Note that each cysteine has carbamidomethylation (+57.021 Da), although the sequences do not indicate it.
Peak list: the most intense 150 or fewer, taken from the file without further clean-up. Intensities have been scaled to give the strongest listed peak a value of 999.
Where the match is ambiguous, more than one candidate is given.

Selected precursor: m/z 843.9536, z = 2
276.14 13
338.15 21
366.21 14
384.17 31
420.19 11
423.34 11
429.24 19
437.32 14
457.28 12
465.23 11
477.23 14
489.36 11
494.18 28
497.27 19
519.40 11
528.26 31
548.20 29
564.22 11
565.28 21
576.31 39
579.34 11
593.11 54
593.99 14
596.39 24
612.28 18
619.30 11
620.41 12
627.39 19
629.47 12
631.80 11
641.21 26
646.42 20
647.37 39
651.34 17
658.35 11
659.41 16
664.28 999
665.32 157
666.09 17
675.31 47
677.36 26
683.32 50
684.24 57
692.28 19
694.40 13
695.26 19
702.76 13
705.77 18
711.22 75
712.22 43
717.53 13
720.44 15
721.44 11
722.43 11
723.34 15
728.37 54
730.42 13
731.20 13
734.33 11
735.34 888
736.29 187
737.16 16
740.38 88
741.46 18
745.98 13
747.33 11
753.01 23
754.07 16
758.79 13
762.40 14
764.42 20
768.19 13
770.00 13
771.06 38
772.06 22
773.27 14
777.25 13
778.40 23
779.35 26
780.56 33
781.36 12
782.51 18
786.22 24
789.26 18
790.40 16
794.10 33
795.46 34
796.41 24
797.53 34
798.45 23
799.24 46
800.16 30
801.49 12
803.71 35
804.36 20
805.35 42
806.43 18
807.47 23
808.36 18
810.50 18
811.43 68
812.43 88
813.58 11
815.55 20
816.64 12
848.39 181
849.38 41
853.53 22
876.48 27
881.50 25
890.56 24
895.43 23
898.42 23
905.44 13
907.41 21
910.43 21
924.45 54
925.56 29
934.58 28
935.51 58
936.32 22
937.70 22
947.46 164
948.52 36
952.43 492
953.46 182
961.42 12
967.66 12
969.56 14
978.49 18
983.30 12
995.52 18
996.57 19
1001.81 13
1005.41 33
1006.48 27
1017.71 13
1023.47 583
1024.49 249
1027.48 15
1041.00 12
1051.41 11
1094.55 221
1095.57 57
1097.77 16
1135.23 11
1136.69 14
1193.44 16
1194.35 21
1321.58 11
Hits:
- AFFQVFVLAPTQYR - 99%
PTMs: none | Calculated monoisotopic mass: 1685.8930 Da | Explained intensity: 65% | Cleavages seen: 6 of 13 | Observed mass: 1685.893 Da | Order not fixed by the main ion series: A1-Q4, P10-R14
Peak annotations: 664.28 [y5] | 735.34 [y6] | 848.39 [y7] | 947.46 [y8] | 1094.55 [y9] | 494.18 [b4] | 740.38 [b6] | 952.43 [b8] | 1023.47 [b9] | 576.31 [b5-NH3] | 935.51 [b8-NH3] | 1005.41 [b9-H2O] | 565.28 [a5] | 811.43 [a7] | 924.45 [a8] | 665.32 [y5 13C] | 736.29 [y6 13C] | 741.46 [b6 13C] | 849.38 [y7 13C] | 936.32 [b8-NH3 13C] | 948.52 [y8 13C] | 953.46 [b8 13C] | 1024.49 [b9 13C] | 1095.57 [y9 13C]

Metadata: Origin (species): Trypanosoma cruzi Dm28c. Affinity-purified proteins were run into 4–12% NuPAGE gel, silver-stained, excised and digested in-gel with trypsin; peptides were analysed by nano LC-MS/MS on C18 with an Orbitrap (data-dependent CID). The protease used was trypsin. MS used: LTQ Orbitrap XL ETD. Expect fragment mass errors of up to 0.5 m/z.